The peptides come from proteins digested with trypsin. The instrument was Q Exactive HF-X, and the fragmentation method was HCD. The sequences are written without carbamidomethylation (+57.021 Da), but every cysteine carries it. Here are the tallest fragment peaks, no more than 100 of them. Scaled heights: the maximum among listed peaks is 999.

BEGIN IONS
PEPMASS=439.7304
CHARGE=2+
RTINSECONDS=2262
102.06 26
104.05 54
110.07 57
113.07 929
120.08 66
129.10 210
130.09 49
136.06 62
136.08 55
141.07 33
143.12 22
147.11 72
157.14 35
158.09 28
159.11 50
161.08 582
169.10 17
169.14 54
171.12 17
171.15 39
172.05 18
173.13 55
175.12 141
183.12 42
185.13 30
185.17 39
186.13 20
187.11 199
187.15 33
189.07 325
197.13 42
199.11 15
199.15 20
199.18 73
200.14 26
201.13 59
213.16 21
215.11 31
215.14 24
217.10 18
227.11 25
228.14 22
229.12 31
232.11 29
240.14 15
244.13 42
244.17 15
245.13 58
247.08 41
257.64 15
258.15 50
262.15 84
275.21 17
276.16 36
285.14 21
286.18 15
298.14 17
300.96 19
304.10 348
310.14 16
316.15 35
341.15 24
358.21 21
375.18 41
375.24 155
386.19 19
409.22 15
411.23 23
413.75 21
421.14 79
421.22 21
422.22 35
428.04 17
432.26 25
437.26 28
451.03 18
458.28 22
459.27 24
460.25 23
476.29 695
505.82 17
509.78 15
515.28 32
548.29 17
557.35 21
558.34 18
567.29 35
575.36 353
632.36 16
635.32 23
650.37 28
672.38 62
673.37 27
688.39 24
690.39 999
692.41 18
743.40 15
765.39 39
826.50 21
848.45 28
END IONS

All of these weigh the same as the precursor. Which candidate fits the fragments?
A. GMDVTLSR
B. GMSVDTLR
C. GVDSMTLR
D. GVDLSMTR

A. The matched b and y ions number 7 for A, 4 for B, 1 for C and 1 for D.

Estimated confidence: 99%
What each peak is:
104.05	M immonium
158.09	y1-NH3+
161.08	a2+
173.13	VT-CO internal
175.12	y1+
183.12	VT-H2O internal
187.11	DV-CO internal
187.15	TL-CO internal
189.07	b2+
197.13	TL-H2O internal
201.13	VT internal
215.11	DV internal
215.14	TL internal
245.13	y2-NH3+
247.08	MD internal
262.15	y2+
298.14	DVT-H2O internal
304.10	b3+
316.15	DVT internal
358.21	y3-NH3+
375.24	y3+
458.28	y4-H2O+
459.27	y4-NH3+
476.29	y4+
557.35	y5-H2O+
575.36	y5+
672.38	y6-H2O+
690.39	y6+